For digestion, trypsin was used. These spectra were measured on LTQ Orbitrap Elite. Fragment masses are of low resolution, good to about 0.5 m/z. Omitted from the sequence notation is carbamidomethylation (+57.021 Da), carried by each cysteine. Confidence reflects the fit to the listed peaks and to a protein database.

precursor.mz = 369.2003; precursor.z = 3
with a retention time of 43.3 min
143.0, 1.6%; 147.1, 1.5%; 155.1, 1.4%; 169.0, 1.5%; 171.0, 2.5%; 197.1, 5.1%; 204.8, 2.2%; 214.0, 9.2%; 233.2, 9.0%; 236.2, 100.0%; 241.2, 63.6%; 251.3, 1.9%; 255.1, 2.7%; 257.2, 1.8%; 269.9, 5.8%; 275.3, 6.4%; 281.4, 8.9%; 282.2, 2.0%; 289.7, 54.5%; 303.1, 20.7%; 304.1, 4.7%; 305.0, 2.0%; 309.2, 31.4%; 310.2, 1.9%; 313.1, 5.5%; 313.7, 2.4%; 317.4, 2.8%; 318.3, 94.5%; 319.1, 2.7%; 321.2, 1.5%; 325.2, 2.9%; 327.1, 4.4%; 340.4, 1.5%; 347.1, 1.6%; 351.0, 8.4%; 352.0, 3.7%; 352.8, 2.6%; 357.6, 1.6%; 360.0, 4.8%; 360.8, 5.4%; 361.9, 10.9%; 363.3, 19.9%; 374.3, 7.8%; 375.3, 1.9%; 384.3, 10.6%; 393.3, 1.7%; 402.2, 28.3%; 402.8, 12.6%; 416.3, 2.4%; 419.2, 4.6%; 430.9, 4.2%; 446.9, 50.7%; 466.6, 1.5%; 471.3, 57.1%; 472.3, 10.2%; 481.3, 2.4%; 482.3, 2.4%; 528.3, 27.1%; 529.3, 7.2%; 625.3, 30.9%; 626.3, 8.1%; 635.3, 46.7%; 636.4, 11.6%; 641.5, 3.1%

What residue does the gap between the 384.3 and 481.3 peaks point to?
The distance between the peaks is 97.0, which fits the residue mass of proline (P), 97.1.

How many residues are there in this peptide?
12 residues.

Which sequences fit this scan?
GRP[Oxidation]GPPGPAGAR
ID confidence: 0.90

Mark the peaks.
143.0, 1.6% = ?; 147.1, 1.5% = ?; 155.1, 1.4% = ?; 169.0, 1.5% = ?; 171.0, 2.5% = ?; 197.1, 5.1% = ?; 204.8, 2.2% = ?; 214.0, 9.2% = b2; 233.2, 9.0% = ?; 236.2, 100.0% = y5²⁺; 241.2, 63.6% = b5²⁺; 251.3, 1.9% = ?; 255.1, 2.7% = ?; 257.2, 1.8% = ?; 269.9, 5.8% = ?; 275.3, 6.4% = ?; 281.4, 8.9% = ?; 282.2, 2.0% = ?; 289.7, 54.5% = b6²⁺; 303.1, 20.7% = y3; 304.1, 4.7% = ?; 305.0, 2.0% = ?; 309.2, 31.4% = b7-H2O²⁺ or b3-H2O; 310.2, 1.9% = ?; 313.1, 5.5% = y7²⁺; 313.7, 2.4% = ?; 317.4, 2.8% = ?; 318.3, 94.5% = b7²⁺; 319.1, 2.7% = ?; 321.2, 1.5% = ?; 325.2, 2.9% = ?; 327.1, 4.4% = b3; 340.4, 1.5% = ?; 347.1, 1.6% = ?; 351.0, 8.4% = ?; 352.0, 3.7% = ?; 352.8, 2.6% = ?; 357.6, 1.6% = ?; 360.0, 4.8% = ?; 360.8, 5.4% = ?; 361.9, 10.9% = y8²⁺; 363.3, 19.9% = precursor-H2O³⁺; 374.3, 7.8% = y4; 375.3, 1.9% = y4 isotope; 384.3, 10.6% = b4; 393.3, 1.7% = ?; 402.2, 28.3% = b9²⁺; 402.8, 12.6% = ?; 416.3, 2.4% = ?; 419.2, 4.6% = ?; 430.9, 4.2% = b10²⁺; 446.9, 50.7% = y10²⁺; 466.6, 1.5% = ?; 471.3, 57.1% = y5; 472.3, 10.2% = y5 isotope; 481.3, 2.4% = b5; 482.3, 2.4% = ?; 528.3, 27.1% = y6; 529.3, 7.2% = y6 isotope; 625.3, 30.9% = y7; 626.3, 8.1% = y7 isotope; 635.3, 46.7% = b7; 636.4, 11.6% = b7 isotope; 641.5, 3.1% = ?

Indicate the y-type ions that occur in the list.
y3, y4, y5, y6, y7, y8 and y10.

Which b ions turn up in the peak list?
b2, b3, b4, b5, b6, b7, b9 and b10.